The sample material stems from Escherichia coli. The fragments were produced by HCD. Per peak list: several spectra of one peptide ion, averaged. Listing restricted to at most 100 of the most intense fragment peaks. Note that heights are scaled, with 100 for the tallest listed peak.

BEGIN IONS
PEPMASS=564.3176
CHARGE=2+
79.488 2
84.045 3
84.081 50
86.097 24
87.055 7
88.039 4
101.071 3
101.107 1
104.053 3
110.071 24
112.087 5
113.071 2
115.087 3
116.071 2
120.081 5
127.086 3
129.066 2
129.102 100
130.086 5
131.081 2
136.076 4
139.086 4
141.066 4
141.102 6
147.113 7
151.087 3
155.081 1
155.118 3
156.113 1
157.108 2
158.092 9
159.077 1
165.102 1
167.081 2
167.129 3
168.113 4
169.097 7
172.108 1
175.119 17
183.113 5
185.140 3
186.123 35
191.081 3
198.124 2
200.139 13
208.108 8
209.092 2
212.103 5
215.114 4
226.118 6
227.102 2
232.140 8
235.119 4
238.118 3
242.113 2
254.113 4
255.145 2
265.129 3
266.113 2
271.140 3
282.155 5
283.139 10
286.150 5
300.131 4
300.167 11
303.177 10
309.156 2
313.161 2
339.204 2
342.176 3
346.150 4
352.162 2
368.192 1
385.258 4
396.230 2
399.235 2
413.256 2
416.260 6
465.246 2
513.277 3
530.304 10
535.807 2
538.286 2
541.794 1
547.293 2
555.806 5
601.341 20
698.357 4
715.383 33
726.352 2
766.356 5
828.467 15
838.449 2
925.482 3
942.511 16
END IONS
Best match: GKNLNANIAGR, 99%
Modifications: none; Monoisotopic mass: 1126.6207 Da; Bond coverage: 10 of 10; Residues whose order the peaks leave open: none
Fragment assignments: 84.081 -> imm K-NH3, 186.123 -> b2, 715.383 -> y7, 86.097 -> imm L/I, 601.341 -> y6, 175.119 -> y1, 942.511 -> y9, 828.467 -> y8, 300.167 -> b3, 303.177 -> y3, 530.304 -> y5, 283.139 -> b3-NH3, 158.092 -> y1-NH3, 232.140 -> y2, 169.097 -> b2-NH3, 87.055 -> imm N, 416.260 -> y4, 286.150 -> y3-NH3, 555.806 -> prec-NH3^2, 112.087 -> imm R-NH3, 282.155 -> b3-H2O, 698.357 -> y7-NH3, 300.131 -> NAN internal, 168.113 -> b2-H2O, 215.114 -> y2-NH3, 513.277 -> y5-NH3, 101.071 -> AG-CO internal, 925.482 -> y9-NH3, 342.176 -> NLN internal, 535.807 -> y10^2, 255.145 -> b5-H2O^2, 157.108 -> y1-H2O, 129.066 -> AG internal, 399.235 -> y4-NH3, 101.107 -> imm K